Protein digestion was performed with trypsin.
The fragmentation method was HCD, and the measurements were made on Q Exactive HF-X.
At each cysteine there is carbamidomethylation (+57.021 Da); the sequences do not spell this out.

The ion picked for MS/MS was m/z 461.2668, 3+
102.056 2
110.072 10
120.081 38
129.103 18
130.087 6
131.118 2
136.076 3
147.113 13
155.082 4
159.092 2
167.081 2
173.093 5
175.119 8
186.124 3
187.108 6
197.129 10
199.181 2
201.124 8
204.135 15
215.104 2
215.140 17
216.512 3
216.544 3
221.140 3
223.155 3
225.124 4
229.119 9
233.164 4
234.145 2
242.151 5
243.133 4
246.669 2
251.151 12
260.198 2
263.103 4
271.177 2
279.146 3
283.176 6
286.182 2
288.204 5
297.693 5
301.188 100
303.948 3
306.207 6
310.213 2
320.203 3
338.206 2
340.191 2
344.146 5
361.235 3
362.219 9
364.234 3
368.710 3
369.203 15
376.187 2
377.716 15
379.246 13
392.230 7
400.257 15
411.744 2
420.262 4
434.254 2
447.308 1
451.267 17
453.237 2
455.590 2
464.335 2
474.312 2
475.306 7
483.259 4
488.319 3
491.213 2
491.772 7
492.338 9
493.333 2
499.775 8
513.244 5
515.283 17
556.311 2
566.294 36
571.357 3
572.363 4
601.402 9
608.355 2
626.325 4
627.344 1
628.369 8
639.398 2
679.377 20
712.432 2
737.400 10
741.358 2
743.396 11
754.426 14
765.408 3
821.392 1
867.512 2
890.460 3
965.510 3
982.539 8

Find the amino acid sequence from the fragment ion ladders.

The precursor at m/z 461.2668, charge 3+, has a neutral mass of 1380.779 Da.

The y ladder begins at 19.018 (water plus a proton) and is read from the C-terminus:
y1 147.113: +128.095 = K
y2 204.135: +57.022 = G
y3 301.188: +97.053 = P
y4 400.257: +99.069 = V
y5 515.283: +115.026 = D
y6 628.369: +113.086 = L/I
y7 743.396: +115.027 = D
y8 890.460: +147.064 = F
Spacing between the final y ion and MH+: 491.33 = a stretch that the mass alone does not identify

Start at 1.007 (a proton) and follow the b series from the N-terminus:
b 379.246: +378.239 = a stretch that the mass alone does not identify
b 639.398: +260.152 = a gap (could be F + L/I, in either order)
b 754.426: +115.028 = D
b 867.512: +113.086 = L/I
b 982.539: +115.027 = D

Between the cleavages of b 379.246 and y 890.460, by the precursor mass: 113.09 = L/I

Combined: [378.239 Da]LFDLDVPGK. These steps give only the mass of each gap. Each L may be isoleucine.

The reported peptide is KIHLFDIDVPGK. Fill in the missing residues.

378.239: KIH, 378.238 by calculation
Whole peptide: calculated 1380.777 Da, measured 1380.779.

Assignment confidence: 99%
Peak assignments:
147.113	y1
204.135	y2
301.188	y3
400.257	y4
515.283	y5
628.369	y6
743.396	y7
890.460	y8
627.344	y11²⁺
379.246	b3
246.669	b4²⁺
639.398	b5
320.203	b5²⁺
754.426	b6
377.716	b6²⁺
867.512	b7
434.254	b7²⁺
982.539	b8
491.772	b8²⁺
129.103	y1-H2O
130.087	y1-NH3
186.124	y2-H2O
187.108	y2-NH3
283.176	y3-H2O
361.235	b3-H2O
362.219	b3-NH3
475.306	b4-NH3
737.400	b6-NH3
368.710	b6-H2O²⁺
369.203	b6-NH3²⁺
965.510	b8-NH3
483.259	b8-NH3²⁺
455.590	prec-NH3³⁺
155.082	PG internal
197.129	VP internal
201.124	DI-CO internal
215.104	DV internal
223.155	IH-CO internal
229.119	DI internal
251.151	IH internal
263.103	FD internal
344.146	DID internal
364.234	IHL internal
376.187	LFD internal
491.213	FDID internal
513.244	HLFD internal
110.072	immonium H
120.081	immonium F